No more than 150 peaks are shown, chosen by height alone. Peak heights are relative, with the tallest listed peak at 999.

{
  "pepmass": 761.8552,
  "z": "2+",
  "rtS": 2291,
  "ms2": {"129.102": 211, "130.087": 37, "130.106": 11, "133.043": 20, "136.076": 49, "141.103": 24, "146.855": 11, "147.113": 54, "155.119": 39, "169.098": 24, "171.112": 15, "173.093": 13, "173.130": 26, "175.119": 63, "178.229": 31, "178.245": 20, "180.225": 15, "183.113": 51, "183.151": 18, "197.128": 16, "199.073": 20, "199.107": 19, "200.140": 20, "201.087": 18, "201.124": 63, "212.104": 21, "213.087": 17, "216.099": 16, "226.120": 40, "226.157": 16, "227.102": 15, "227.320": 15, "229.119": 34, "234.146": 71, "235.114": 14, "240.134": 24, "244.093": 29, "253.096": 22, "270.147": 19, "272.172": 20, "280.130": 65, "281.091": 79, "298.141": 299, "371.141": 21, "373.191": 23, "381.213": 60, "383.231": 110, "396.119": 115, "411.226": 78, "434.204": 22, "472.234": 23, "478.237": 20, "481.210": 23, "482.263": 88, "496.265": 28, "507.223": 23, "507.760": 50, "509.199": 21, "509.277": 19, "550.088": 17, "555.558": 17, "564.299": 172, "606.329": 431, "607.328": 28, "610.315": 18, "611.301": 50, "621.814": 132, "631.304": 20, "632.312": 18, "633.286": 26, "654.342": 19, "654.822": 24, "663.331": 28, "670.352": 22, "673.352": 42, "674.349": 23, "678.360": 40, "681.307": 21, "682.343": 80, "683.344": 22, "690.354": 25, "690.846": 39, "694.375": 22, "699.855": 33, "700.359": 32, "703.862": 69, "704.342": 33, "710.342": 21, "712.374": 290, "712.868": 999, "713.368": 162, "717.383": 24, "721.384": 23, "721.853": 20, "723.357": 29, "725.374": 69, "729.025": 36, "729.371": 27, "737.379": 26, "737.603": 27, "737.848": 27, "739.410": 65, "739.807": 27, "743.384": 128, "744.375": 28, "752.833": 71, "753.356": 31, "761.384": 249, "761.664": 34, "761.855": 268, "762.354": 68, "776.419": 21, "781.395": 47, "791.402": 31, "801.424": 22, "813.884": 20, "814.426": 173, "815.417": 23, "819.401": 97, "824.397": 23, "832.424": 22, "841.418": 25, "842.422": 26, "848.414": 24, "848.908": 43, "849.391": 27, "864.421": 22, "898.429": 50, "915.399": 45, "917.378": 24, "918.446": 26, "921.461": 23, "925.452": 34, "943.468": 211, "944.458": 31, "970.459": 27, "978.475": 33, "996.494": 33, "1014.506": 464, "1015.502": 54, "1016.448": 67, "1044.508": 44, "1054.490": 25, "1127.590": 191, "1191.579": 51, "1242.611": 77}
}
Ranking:
1. S(ph)LDIAEAHPQFSK (0.99)
Chemical formula: C64H100N17O24P
Calculated monoisotopic mass: 1521.6865 Da
Error: +6.2 ppm
Bond coverage: 12 of 12
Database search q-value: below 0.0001
Protein match: BR serine/threonine kinase 2 (Brsk2, G3UWV4)
Protein positions: 417-429
Protein's organism: Mus musculus
Residues the ladder does not order: none
Annotation: 129.10 = y1-H2O; 130.09 = y1-NH3; 130.11 = y1-H2O isotope; 147.11 = y1; 173.09 = internal-AE-CO; 183.11 = b2-H3PO4; 201.09 = internal-AE; 201.12 = internal-LD-CO; 226.12 = internal-PQ; 229.12 = internal-LD; 234.15 = y2; 253.10 = a2; 281.09 = b2; 298.14 = b3-H3PO4; 373.19 = internal-PQF; 381.21 = y3; 396.12 = b3; 411.23 = b4-H3PO4; 472.23 = y8++; 481.21 = a4; 482.26 = b5-H3PO4; 507.76 = y9++; 509.20 = b4; 509.28 = y4; 564.30 = y10++; 606.33 = y5; 607.33 = y5 isotope; 611.30 = b6-H3PO4; 621.81 = y11++; 678.36 = y12++; 682.34 = b7-H3PO4; 683.34 = b7-H3PO4 isotope; 712.87 = p-H3PO4++; 713.37 = p-H3PO4++ isotope; 725.37 = y6-H2O; 743.38 = y6; 761.86 = p++; 762.35 = p++ isotope; 814.43 = y7; 819.40 = b8-H3PO4; 917.38 = b8; 925.45 = y8-H2O; 943.47 = y8; 996.49 = y9-H2O; 1014.51 = y9; 1015.50 = y9 isotope; 1044.51 = b10-H3PO4; 1127.59 = y10; 1191.58 = b11-H3PO4; 1242.61 = y11

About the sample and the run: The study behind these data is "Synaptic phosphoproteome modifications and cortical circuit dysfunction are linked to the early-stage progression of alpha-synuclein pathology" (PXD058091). The sample under study is from Mus musculus. Conditions of this sample: strain: C57; material: sensorimotor cortex homogenate; treatment: alpha-synuclein preformed fibrils; time: 3 months post-injection; extract: phosphopeptide enrichment (PolyMAC). Proteins were digested with trypsin. Mass spectrometer Orbitrap Fusion Lumos, fragmentation HCD.